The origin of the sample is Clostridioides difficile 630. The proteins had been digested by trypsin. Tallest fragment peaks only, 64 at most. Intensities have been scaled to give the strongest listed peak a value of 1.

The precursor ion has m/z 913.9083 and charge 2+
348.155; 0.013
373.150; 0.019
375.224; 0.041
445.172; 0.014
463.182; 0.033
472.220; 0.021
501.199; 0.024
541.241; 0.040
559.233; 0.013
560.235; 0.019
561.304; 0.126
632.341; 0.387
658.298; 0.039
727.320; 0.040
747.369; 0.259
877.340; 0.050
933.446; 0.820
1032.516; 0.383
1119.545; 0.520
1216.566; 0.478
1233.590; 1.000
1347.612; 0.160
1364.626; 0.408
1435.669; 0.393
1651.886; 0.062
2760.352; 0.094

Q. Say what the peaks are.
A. y3 (375.224), y4 (561.304), y5 (632.341), y6 (747.369), y7 (933.446), y8 (1032.516), y9 (1119.545), y10 (1233.590), y11 (1364.626), y12 (1435.669), b4 (463.182), y10-NH3 (1216.566), y11-NH3 (1347.612), b4-H2O (445.172), b8-NH3 (877.340), int. FEA (348.155), int. WDA (373.150), int. VWDA (472.220), int. WDAW (559.233)

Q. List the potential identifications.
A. DFEAMNSVWDAWVEK 99%

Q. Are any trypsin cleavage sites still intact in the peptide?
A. No, none.

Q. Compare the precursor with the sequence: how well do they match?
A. The m/z should be 913.9063 in theory, so the error is +2.1 ppm.